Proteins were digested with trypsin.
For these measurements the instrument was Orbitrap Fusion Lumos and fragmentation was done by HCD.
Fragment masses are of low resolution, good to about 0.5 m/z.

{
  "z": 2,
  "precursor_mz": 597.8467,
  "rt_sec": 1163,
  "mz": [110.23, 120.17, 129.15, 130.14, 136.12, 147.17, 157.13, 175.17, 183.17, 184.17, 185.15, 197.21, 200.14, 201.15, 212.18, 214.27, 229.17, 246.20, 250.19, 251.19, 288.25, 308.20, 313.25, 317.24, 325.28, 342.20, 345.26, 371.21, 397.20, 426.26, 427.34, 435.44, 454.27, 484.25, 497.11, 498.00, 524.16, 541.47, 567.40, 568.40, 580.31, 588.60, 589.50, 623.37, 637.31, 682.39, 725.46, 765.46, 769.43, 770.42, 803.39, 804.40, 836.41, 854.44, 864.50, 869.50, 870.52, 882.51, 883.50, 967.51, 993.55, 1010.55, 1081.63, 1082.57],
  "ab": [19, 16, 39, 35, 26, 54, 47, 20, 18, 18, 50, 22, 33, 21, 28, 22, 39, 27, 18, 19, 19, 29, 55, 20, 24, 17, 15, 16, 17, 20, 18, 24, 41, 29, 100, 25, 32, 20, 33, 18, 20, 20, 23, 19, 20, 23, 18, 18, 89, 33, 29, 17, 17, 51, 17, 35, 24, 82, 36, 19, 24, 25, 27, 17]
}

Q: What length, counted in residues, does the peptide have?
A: A total of 11 residues.

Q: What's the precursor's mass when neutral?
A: Multiplying (m/z − 1.00728) by 2 gives a neutral mass of 1193.679 Da.

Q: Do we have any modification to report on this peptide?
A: Nope.

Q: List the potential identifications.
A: {"IAQLSDIHAVK": 0.99}

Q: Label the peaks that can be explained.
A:
110.23  H immonium
129.15  y1-H2O
147.17  y1
157.13  a2
185.15  b2
229.17  y2-NH3
246.20  y2
313.25  b3
317.24  y3
426.26  b4
454.27  y4
541.47  y10++
567.40  y5
682.39  y6
769.43  y7
770.42  y7 isotope
864.50  y8-H2O
882.51  y8
883.50  y8 isotope
993.55  y9-NH3
1010.55  y9
1081.63  y10
1082.57  y10 isotope

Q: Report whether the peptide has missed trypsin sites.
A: No missed cleavages.

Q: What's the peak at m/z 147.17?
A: mz=147.17; ion=y1; description=the last residue (K), charge 1+